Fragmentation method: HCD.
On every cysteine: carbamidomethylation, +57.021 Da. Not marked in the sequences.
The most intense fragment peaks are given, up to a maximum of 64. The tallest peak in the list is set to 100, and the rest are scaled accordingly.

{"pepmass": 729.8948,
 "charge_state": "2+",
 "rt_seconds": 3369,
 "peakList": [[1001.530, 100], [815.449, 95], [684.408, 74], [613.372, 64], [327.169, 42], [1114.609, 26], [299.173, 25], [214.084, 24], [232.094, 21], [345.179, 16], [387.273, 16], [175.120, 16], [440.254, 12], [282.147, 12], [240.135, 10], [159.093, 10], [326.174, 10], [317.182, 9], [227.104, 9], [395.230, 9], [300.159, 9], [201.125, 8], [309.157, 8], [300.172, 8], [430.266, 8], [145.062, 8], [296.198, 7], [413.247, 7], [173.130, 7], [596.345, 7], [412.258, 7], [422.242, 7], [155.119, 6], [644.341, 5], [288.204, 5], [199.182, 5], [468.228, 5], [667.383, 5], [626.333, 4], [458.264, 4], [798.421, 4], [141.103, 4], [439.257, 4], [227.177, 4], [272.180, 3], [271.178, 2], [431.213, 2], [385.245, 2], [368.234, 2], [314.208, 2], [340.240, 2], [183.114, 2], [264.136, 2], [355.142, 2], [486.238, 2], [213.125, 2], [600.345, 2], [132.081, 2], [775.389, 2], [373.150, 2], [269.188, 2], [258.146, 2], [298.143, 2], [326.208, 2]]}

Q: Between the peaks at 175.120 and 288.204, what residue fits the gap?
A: gap=113.084; residue=leucine or isoleucine (L/I); residue mass=113.084

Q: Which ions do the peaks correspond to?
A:
y1	175.120
y2	288.204
y3	387.273
y5	613.372
y6	684.408
y7	815.449
y8	1001.530
y9	1114.609
b2	145.062
b3	232.094
b4	345.179
b5	458.264
b6	644.341
b7	775.389
y2-NH3	271.178
y5-NH3	596.345
y6-NH3	667.383
y7-NH3	798.421
b3-H2O	214.084
b4-H2O	327.169
b5-H2O	440.254
b6-H2O	626.333
a4	317.182
a5	430.266
int. SI-CO	173.130
int. SI-H2O	183.114
int. IL-CO	199.182
int. SI	201.125
int. PE	227.104
int. IL	227.177
int. GSI-H2O	240.135
int. GSI	258.146
int. LW-CO	272.180
int. SIL-H2O	296.198
int. APE	298.143
int. LW	300.172
int. SIL	314.208
int. PEV	326.174
int. LWM	431.213
int. PEVI	439.257
imm. W	159.093

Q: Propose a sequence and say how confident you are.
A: SGSILWMAPEVIR (prob. 0.99)

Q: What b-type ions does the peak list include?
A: b2, b3, b4, b5, b6 and b7.

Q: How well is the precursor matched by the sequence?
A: The error is +3.4 ppm, given a calculated m/z of 729.8923.